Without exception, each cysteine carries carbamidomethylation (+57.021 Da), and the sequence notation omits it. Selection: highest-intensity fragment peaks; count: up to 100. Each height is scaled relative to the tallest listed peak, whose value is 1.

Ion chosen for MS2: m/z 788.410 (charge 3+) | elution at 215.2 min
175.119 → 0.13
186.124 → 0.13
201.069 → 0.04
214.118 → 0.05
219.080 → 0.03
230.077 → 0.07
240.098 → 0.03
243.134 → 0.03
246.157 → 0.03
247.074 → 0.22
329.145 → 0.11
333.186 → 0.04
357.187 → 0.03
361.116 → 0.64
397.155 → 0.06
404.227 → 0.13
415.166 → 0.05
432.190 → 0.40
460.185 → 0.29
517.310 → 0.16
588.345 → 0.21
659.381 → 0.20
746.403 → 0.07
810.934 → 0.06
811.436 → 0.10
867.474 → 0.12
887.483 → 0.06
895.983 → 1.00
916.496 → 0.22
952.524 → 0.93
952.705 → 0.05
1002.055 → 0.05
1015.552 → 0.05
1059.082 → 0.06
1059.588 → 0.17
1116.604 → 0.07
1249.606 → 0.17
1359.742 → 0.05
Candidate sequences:
1. MDNVIGLEIIEVVEQAAIASAR, carrying a sodium ion in place of a proton (+21.982 Da) at an undetermined site - very likely, 90%
Observed mass: 2362.208 Da
Annotation: 175.12: y1+ | 186.12: internal-NV-CO | 214.12: internal-NV | 219.08: a2+ | 230.08: internal-DN | 243.13: internal-LE | 246.16: y2+ | 247.07: b2+ | 329.15: internal-DNV | 333.19: y3+ | 361.12: b3+ | 404.23: y4+ | 432.19: a4+ | 460.19: b4+ | 517.31: y5+ | 588.35: y6+ | 659.38: y7+ | 746.40: y14++ | 810.93: y15++ | 811.44: y15++ M+1 | 867.47: y16++ | 887.48: y17-NH3++ | 895.98: y17++ | 916.50: y9+ | 952.52: y18++ | 1002.06: y19++ | 1015.55: y10+ | 1059.08: y20++ | 1116.60: y21++ | 1249.61: b11+

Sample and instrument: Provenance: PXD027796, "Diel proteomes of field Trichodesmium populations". Experimental condition: organism: Trichodesmium; material: colonies of mixed morphology; setting: open ocean surface, subtropical Atlantic; extract: SDS protein extract, tryptic digest. Enzymatic digestion was performed using trypsin. Instrument used: Q Exactive HF.